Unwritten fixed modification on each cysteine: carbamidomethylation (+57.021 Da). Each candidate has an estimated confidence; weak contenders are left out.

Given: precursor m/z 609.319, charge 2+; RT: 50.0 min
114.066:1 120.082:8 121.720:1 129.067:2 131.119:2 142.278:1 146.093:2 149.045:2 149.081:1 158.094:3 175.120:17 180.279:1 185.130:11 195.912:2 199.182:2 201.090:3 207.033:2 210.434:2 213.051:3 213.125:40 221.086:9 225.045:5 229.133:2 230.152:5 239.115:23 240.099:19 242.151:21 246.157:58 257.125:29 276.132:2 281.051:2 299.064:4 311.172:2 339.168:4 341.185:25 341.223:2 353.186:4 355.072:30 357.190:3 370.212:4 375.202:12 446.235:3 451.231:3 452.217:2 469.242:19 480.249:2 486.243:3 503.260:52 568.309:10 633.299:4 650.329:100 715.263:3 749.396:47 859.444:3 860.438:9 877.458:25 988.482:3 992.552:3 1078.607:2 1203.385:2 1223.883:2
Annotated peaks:
imm F	120.082
GA internal	129.067
y1-NH3	158.094
y1	175.120
a2	185.130
AE internal	201.090
b2	213.125
y2-NH3	229.133
IQ internal	242.151
y2	246.157
QQ internal	257.125
b3	341.185
y3-H2O	357.190
IQQ internal	370.212
y3	375.202
y4	446.235
b4-H2O	451.231
b4-NH3	452.217
b4	469.242
y5	503.260
b5	568.309
y6-NH3	633.299
y6	650.329
y7	749.396
y8-H2O	859.444
y8-NH3	860.438
y8	877.458
y9-NH3	988.482
Leading candidate: (ac)-GIQQVFGAEAR 99%
PTMs: acetylation on the N-terminus
Monoisotopic mass: 1216.6200 Da
Bond coverage: 9 of 10
Protein match: GTPase IMAP family member 8 (GIMAP8, Q8ND71)
Location: 116-126
Species: Homo sapiens
Observed mass: 1216.623 Da
Order taken from the database: G1-I2

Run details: organism=Homo sapiens. Digestion: trypsin. Fragmentation = HCD.